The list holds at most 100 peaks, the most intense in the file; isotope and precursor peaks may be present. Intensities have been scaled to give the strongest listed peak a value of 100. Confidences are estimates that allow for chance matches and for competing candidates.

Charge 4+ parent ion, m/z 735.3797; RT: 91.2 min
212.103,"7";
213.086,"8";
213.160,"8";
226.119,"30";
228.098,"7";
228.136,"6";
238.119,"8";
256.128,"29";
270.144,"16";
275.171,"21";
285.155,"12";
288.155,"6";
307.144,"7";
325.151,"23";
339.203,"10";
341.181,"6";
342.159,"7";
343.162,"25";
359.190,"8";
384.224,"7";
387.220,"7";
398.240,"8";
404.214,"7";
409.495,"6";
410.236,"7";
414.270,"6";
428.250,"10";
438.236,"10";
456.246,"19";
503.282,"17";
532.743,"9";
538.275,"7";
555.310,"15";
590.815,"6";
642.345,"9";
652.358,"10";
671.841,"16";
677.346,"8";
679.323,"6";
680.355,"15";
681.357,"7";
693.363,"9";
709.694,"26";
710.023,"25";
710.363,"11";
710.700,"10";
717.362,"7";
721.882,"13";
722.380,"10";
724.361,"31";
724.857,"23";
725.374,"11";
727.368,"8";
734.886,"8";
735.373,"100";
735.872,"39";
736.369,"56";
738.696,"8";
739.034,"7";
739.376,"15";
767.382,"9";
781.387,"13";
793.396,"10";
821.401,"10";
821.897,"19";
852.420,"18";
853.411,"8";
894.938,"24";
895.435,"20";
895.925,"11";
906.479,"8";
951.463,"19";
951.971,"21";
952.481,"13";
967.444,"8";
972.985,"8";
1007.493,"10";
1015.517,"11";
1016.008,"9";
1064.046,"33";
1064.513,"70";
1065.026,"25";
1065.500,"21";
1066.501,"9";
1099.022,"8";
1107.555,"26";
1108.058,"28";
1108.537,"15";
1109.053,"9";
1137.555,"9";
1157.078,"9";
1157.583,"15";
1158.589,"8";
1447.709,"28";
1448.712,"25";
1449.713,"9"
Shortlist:
1. AVPASSIVSPQIFGHPGTKPDAYDVEGAK [very strong]
Molecular formula: C132H204N34O42
Calculated monoisotopic mass: 2937.4872 Da
Explained intensity: 51%
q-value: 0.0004
Species: Cupriavidus metallidurans
Measured neutral mass: 2937.490 Da
Assigned peaks: 270.144 = int(SSI-H2O) | 275.171 = y3 | 288.155 = int(SSI) | 339.203 = b4 | 341.181 = int(KPD) | 342.159 = int(FGH) | 343.162 = int(PASS) | 384.224 = int(PGTK) | 404.214 = y4 | 456.246 = int(PASSI) | 503.282 = y5 | 532.743 = y10++ | 677.346 = y19+++ | 680.355 = int(PQIFGH) | 681.357 = int(PQIFGH) iso1 | 709.694 = y20+++ | 710.023 = y20+++ iso1 | 710.363 = y20+++ iso2 | 710.700 = y20+++ iso3 | 724.361 = y14++ | 724.857 = y14++ iso1 | 738.696 = y21+++ | 739.034 = y21+++ iso1 | 781.387 = y7 | 821.401 = y16++ | 821.897 = y16++ iso1 | 852.420 = y8 | 894.938 = y17++ | 895.435 = y17++ iso1 | 951.463 = y18++ | 951.971 = y18++ iso1 | 952.481 = y18++ iso2 | 967.444 = y9 | 1015.517 = y19++ | 1064.046 = y20++ | 1064.513 = y10 | 1099.022 = y21-NH3++ | 1107.555 = y21++ | 1108.058 = y21++ iso1 | 1157.078 = y22++ | 1157.583 = y22++ iso1 | 1447.709 = y14 | 1448.712 = y14 iso1 | 1449.713 = y14 iso2

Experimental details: The specimen is from Cupriavidus metallidurans CH34. Sample details: medium: Tris-buffered mineral salt medium with sodium gluconate. Enzyme used for proteolysis: trypsin. For these measurements the instrument was Orbitrap Exploris 480 and fragmentation was done by HCD.